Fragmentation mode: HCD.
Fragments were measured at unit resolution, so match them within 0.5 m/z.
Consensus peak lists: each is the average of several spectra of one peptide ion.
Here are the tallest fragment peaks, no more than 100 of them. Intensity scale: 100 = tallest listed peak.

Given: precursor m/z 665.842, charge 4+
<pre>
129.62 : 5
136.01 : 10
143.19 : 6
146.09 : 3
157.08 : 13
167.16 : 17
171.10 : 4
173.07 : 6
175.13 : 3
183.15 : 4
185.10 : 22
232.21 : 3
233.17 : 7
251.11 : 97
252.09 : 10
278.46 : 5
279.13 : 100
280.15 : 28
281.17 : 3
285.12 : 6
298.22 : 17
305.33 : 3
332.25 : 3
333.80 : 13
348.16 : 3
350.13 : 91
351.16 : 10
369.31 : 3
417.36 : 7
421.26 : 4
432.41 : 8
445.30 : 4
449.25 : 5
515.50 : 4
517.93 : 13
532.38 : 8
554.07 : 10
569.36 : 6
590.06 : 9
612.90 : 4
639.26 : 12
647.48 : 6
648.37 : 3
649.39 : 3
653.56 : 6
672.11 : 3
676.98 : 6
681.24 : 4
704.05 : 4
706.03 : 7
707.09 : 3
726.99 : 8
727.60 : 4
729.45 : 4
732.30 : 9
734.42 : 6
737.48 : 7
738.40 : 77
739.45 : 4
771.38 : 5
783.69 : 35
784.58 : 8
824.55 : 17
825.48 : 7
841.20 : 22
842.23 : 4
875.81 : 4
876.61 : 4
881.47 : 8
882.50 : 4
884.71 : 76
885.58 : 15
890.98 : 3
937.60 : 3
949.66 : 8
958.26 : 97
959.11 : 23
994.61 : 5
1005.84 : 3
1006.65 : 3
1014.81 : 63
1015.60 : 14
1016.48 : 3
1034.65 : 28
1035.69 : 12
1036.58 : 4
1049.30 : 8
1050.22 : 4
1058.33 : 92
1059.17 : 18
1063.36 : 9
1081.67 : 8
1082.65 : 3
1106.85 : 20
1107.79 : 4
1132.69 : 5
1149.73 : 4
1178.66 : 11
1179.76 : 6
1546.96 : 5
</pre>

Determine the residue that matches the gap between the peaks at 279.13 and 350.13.
Gap 71.00: alanine (A), residue mass 71.04.

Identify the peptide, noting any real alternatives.
DYAVPSLFSDIFRDPLSAPHSIGR
Confidence: near certain, 99%

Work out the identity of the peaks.
* 136.01 = imm Y
* 157.08 = y_1-H2O
* 175.13 = y_1
* 232.21 = y_2
* 251.11 = a_2
* 279.13 = b_2
* 332.25 = b_3-H2O
* 333.80 = y_6²⁺
* 350.13 = b_3
* 351.16 = b_3 isotope
* 432.41 = y_4
* 449.25 = b_4
* 517.93 = y_10²⁺
* 569.36 = y_5
* 590.06 = y_16³⁺
* 639.26 = y_17³⁺
* 653.56 = y_12²⁺
* 726.99 = y_13²⁺
* 732.30 = y_20-H2O³⁺
* 737.48 = y_7
* 738.40 = y_20³⁺
* 783.69 = y_14²⁺
* 824.55 = y_8
* 825.48 = y_8 isotope
* 841.20 = y_15²⁺
* 884.71 = y_16²⁺
* 937.60 = y_9
* 958.26 = y_17²⁺
* 1014.81 = y_18²⁺
* 1034.65 = y_10
* 1035.69 = y_10 isotope
* 1058.33 = y_19²⁺
* 1106.85 = y_20²⁺
* 1132.69 = y_11-NH3